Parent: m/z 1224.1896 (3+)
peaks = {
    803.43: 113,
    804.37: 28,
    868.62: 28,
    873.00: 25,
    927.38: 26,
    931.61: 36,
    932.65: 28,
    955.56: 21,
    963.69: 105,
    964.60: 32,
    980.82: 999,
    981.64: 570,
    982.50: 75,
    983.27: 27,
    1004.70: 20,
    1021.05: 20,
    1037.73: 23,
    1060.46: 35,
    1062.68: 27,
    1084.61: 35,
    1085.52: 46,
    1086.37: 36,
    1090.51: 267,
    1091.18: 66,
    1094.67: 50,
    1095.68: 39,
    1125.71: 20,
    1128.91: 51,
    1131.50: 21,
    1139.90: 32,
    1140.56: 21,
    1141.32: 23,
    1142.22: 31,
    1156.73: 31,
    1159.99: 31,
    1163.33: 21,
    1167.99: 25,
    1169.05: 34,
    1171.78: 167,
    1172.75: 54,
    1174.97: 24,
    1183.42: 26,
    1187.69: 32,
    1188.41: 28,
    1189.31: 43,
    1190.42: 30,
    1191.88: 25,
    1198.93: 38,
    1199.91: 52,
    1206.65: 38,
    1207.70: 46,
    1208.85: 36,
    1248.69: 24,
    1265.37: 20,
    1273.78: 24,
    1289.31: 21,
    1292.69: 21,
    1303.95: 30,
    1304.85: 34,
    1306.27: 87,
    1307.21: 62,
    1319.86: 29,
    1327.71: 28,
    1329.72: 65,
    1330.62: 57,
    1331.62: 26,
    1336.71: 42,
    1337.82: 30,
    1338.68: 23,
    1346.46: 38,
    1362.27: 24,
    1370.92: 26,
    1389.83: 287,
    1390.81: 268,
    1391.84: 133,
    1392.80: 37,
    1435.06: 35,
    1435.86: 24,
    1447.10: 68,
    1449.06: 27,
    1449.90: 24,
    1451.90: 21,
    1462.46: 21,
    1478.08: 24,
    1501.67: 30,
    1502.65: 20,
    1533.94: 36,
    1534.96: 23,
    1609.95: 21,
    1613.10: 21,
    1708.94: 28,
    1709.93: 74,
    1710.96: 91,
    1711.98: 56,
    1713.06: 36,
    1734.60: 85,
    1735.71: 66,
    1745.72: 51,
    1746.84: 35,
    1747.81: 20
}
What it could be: {"WTDGPC[Carbamidomethyl]GGTKPGDGDEDGC[Carbamidomethyl]VC[Carbamidomethyl]IELYKPVC[Carbamidomethyl]GADGK": 0.99}
Molecular formula: C152H232N42O56S4
Precursor mass error: -0.3 ppm
Backbone bonds with an ion: 12 of 33
Protein match: Kazal-like domain-containing protein (CHLRE_14g632450v5, A0A2K3CYT0)
Measured neutral mass: 3669.547 Da
Explained peaks:
  1090.51 y31³⁺
  1171.78 y21²⁺
  803.43 y8
  963.69 y17²⁺
  1306.27 y24²⁺
  1734.60 b32²⁺
  1329.72 b13
  1330.62 b13 M+1
  1745.72 b17
  1207.70 y11
  1336.71 y12
  931.61 y9
  1208.85 y11 M+1
  1746.84 b17 M+1
  1060.46 b10
  1337.82 y12 M+1
  1501.67 b15
  804.37 y8 M+1
  932.65 y9 M+1
  1708.94 y15
  1609.95 y14
  1502.65 b15 M+1

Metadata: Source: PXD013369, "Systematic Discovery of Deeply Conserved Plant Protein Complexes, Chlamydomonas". In terms of species, the sample is from Chlamydomonas reinhardtii. Sample conditions: run type: fraction series; strain: UTEX 2337 (cell wall-less); material: whole cells; extract: nuclear extract (CelLytic PN kit); method: size exclusion fractionation (BioSep-SEC-s4000), Orbitrap Fusion; fraction: 27. Proteolytic enzyme: trypsin. Low-resolution MS/MS; allow 0.5 m/z on fragment masses.